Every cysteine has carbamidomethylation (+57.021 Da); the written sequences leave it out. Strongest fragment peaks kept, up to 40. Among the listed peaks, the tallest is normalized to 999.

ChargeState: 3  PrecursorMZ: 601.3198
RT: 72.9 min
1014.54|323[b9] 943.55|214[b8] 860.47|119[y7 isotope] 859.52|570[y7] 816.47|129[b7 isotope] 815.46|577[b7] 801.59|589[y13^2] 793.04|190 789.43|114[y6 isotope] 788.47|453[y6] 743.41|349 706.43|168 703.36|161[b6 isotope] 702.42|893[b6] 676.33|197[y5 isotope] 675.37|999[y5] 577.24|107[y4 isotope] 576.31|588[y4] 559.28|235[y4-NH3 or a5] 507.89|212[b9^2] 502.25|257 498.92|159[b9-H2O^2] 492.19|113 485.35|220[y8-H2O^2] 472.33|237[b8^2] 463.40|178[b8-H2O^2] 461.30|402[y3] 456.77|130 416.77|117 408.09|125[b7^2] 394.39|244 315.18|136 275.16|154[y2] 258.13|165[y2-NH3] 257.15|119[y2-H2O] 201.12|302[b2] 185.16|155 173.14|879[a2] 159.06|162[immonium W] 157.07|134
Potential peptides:
1. TVTREDIQAIVDWQK | high
Mods: none
Formula: C79H128N22O26
Mass error: +0.3 ppm
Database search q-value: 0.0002

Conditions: Species listed for the study: Rhizobium sp. Leaf68 and Sphingomonas sp. Leaf257. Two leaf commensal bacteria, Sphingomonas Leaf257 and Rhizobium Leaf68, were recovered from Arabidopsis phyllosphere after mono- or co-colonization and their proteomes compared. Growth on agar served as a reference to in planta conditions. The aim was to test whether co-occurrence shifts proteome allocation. enzyme=trypsin. For these measurements the instrument was Orbitrap Fusion and fragmentation was done by HCD. MS2 resolution: low (0.5 m/z tolerance).